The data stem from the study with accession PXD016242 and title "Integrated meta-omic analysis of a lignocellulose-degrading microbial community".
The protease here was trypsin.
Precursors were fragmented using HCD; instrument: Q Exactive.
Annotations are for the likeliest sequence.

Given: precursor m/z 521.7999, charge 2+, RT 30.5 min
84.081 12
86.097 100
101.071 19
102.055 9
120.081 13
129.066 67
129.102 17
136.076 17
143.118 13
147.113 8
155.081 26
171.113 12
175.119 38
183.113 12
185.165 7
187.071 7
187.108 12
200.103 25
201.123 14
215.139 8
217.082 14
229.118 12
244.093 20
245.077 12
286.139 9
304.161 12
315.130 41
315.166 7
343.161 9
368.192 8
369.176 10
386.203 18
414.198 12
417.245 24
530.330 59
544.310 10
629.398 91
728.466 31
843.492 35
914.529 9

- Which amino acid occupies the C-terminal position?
  R (arginine).

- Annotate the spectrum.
  175.119 y_1, 304.161 y_2, 417.245 y_3, 530.330 y_4, 629.398 y_5, 728.466 y_6, 843.492 y_7, 914.529 y_8, 129.066 b_2, 200.103 b_3, 315.130 b_4, 414.198 b_5, 101.071 a_2, 386.203 a_5, 187.071 AD internal, 244.093 GAD internal, 286.139 ADV internal, 343.161 GADV internal, 86.097 imm(L/I), 102.055 imm(E)

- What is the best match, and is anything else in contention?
  #1 AGADVVLLER (secure, 99%)

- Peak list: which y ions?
  y1, y2, y3, y4, y5, y6, y7 and y8.

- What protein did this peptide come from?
  FAD-dependent pyridine nucleotide-disulfide oxidoreductase (TEPIRE1_1469, F4LUX7, Tepidanaerobacter acetatoxydans), residues 23 to 32.

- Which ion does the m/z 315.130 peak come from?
  Identity of m/z 315.130: b_4 - the first 4 residues (AGAD), charge 1+.

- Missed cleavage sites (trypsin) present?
  None present.